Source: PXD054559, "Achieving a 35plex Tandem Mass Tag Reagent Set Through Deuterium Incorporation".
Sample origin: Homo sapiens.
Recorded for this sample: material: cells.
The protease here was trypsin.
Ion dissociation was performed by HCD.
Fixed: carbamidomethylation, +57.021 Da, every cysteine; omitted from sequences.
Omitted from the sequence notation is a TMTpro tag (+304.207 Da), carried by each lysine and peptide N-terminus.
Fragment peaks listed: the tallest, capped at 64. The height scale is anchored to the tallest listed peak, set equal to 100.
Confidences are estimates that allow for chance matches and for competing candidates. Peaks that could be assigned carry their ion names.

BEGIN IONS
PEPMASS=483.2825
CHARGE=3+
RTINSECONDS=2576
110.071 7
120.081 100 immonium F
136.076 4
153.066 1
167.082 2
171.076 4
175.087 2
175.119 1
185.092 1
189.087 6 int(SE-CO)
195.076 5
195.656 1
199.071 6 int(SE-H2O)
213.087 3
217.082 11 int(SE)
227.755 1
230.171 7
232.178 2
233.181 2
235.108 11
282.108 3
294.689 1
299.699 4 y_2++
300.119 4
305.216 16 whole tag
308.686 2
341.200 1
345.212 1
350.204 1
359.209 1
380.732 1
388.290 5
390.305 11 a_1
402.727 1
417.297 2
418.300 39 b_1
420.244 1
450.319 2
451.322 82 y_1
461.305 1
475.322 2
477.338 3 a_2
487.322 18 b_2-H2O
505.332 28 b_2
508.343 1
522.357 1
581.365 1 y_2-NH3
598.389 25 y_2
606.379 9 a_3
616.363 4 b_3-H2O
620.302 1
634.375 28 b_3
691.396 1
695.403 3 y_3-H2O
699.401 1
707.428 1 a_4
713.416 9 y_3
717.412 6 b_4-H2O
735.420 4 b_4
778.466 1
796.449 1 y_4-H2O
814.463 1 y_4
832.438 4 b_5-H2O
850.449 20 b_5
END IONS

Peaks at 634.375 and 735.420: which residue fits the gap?
The spacing of 101.045 matches threonine (T), whose residue mass is 101.048.

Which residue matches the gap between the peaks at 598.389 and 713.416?
The spacing comes out at 115.027. That corresponds to aspartate (D), residue mass 115.027.

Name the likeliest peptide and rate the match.
LSETDFK
Confidence: almost certain